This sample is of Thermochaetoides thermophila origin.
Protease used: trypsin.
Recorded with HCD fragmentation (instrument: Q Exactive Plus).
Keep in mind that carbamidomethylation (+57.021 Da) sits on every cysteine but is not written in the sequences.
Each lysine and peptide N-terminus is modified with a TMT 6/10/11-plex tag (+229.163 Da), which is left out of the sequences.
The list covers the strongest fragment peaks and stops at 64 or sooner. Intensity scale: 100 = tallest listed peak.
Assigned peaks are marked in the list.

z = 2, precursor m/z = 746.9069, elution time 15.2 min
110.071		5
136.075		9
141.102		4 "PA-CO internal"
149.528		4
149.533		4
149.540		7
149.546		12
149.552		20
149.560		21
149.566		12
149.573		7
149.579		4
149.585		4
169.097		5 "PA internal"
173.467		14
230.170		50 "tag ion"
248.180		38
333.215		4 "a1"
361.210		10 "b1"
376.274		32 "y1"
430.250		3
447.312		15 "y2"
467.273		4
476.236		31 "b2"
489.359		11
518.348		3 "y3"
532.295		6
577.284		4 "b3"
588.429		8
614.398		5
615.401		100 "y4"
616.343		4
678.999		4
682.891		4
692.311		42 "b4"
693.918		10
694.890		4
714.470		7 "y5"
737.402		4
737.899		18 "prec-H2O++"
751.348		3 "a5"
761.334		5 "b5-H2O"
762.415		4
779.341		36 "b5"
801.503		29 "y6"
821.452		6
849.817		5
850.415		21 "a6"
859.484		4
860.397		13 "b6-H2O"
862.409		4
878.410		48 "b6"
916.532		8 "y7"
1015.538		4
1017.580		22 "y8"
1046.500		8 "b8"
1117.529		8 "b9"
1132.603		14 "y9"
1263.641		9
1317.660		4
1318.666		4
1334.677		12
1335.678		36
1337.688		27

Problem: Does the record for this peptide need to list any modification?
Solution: No, there is none to report.

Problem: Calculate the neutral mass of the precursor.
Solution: The value is 1491.799 Da, the product of (m/z − 1.00728) and 2.

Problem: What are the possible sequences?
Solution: MDTDSVPAAK [99%]